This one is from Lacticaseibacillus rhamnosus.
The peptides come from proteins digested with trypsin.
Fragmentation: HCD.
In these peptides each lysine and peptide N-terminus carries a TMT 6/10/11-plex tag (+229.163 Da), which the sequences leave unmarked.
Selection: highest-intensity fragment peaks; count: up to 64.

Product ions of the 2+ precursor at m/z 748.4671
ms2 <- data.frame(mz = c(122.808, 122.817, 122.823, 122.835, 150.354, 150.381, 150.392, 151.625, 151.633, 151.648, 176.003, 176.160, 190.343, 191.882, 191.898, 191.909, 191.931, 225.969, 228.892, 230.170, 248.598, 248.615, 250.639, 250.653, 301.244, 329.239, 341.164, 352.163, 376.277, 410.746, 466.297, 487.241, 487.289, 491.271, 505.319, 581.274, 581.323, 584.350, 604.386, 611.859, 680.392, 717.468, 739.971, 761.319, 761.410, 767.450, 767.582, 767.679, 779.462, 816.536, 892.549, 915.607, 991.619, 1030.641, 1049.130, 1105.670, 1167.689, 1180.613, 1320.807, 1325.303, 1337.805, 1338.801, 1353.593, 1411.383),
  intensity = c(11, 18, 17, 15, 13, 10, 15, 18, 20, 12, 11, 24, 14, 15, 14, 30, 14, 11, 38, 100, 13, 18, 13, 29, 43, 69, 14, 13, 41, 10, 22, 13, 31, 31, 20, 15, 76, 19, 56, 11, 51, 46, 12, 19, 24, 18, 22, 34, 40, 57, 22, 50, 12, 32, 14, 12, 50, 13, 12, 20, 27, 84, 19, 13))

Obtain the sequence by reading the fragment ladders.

Taking the precursor at m/z 748.4671 with its charge of 2+, we get a neutral mass of 1494.920 Da.

We read the y series from the C-terminus, starting from water plus a proton (19.018):
y1 376.277: +357.259 = K(+229.16)
y2 505.319: +129.042 = E
y3 604.386: +99.067 = V
y4 717.468: +113.082 = L/I
y5 816.536: +99.068 = V
y6 915.607: +99.071 = V
y7 1030.641: +115.034 = D
y8 1167.689: +137.048 = H
Intact peptide (MH+) less the final y ion: 328.24 = V with the terminal +229.16

b series, N-terminal end first, starting from the mass of a proton (1.007):
b1 329.239: +328.232 = V with the terminal +229.16
b2 466.297: +137.058 = H
b3 581.323: +115.026 = D
b4 680.392: +99.069 = V
b5 779.462: +99.070 = V
b6 892.549: +113.087 = L/I
b7 991.619: +99.070 = V
What is left from the last b ion to MH+ less water: 486.30 = a gap (could be E + K(+229.16), in either order)

This spectrum was matched to VHDVVIVEK, which has a computed mass of 1494.918 Da. Telling L from I takes more than these masses.

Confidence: 0.99
Fragment matches: 230.170: cleaved tag, 301.244: a1, 329.239: b1, 352.163: internal HDV, 376.277: y1, 466.297: b2, 505.319: y2, 581.323: b3, 584.350: y8^2+, 604.386: y3, 680.392: b4, 717.468: y4, 779.462: b5, 816.536: y5, 892.549: b6, 915.607: y6, 991.619: b7, 1030.641: y7, 1167.689: y8